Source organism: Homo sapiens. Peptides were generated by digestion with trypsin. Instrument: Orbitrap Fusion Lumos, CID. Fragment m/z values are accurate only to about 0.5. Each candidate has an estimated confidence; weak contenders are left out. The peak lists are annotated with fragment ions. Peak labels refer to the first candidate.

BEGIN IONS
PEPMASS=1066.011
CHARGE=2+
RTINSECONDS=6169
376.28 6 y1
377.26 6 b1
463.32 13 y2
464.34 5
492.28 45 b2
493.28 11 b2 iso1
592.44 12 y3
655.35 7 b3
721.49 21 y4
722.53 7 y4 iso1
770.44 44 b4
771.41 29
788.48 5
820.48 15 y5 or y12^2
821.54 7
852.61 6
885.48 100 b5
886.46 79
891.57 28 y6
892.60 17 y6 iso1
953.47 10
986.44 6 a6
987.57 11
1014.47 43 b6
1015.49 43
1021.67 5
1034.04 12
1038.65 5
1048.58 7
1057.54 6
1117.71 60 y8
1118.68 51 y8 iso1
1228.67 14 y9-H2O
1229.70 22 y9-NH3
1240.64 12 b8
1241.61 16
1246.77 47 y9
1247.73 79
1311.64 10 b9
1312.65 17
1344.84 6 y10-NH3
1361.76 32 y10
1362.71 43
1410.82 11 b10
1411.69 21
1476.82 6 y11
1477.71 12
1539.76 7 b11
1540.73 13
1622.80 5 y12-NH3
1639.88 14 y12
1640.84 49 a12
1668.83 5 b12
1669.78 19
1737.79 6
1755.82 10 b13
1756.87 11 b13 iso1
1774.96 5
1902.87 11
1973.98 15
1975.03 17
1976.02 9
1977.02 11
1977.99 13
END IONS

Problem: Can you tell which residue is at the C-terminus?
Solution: Residue: lysine (K).

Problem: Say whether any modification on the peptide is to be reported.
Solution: Reportable modification: yes; a TMT 6/10/11-plex tag on the N-terminus and a TMT 6/10/11-plex tag on K14.

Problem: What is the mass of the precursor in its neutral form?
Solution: Mass (neutral) 2130.007 Da, computed as (m/z − 1.00728) × 2.

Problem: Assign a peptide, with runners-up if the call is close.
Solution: [TMT6plex]-FDYDDEPEAVEESK[TMT6plex] (99%)

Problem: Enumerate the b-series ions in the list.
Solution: b1, b2, b3, b4, b5, b6, b8, b9, b10, b11, b12 and b13.

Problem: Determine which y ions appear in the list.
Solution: y1, y2, y3, y4, y6, y8, y9, y10, y11 and y12.

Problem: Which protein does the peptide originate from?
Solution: SR-related and CTD-associated factor 4 (SCAF4, O95104), residues 265 to 278.